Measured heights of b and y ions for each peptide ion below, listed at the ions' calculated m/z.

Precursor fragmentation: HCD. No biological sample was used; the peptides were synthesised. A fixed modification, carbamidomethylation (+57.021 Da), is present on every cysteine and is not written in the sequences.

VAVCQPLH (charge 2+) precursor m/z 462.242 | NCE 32
156.077,560 <y1> | 171.113,560 <b2> | 269.161,80 <y2> | 270.181,50 <b3> | 327.655,130 <y5++> |
366.214,1000 <y3> | 377.189,60 <y6++> | 494.272,100 <y4> | 654.303,500 <y5> | 753.371,410 <y6> |
824.408,320 <y7>

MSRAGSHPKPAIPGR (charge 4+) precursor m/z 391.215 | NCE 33
165.100,210 <y3++> | 175.119,240 <y1> | 232.140,170 <y2> | 329.193,1000 <y3> | 364.169,110 <b7++> |
375.181,20 <b3> | 396.560,30 <y12+++> | 412.695,10 <b8++> | 442.277,30 <y4> | 476.743,100 <b9++> |
503.239,30 <b5> | 513.314,20 <y5> | 525.269,30 <b10++> | 560.788,190 <b11++> | 590.271,150 <b6> |
610.367,90 <y6> | 617.330,20 <b12++> | 727.330,270 <b7> | 952.478,20 <b9>

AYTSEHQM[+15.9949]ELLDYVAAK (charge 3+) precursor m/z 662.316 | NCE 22
235.108,160 <b2> | 289.187,20 <y3> | 336.155,30 <b3> | 547.216,80 <b9++> | 551.319,30 <y5> |
603.758,90 <b10++> | 660.300,30 <b11++> | 666.346,120 <y6> | 717.358,30 <y12++> | 717.814,30 <b12++> |
779.430,150 <y7> | 781.880,40 <y13++> | 799.346,20 <b13++> | 825.396,160 <y14++> | 875.919,1000 <y15++> |
892.514,40 <y8> | 957.451,50 <y16++> | 1093.426,20 <b9> | 1206.510,30 <b10>

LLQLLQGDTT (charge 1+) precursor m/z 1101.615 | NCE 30
221.113,20 <y2> | 227.175,150 <b2> | 355.234,1000 <b3> | 468.318,510 <b4> | 521.220,120 <y5> |
581.402,170 <b5> | 634.304,80 <y6> | 709.461,50 <b6> | 747.388,20 <y7> | 766.482,20 <b7> |
875.447,10 <y8> | 881.509,20 <b8>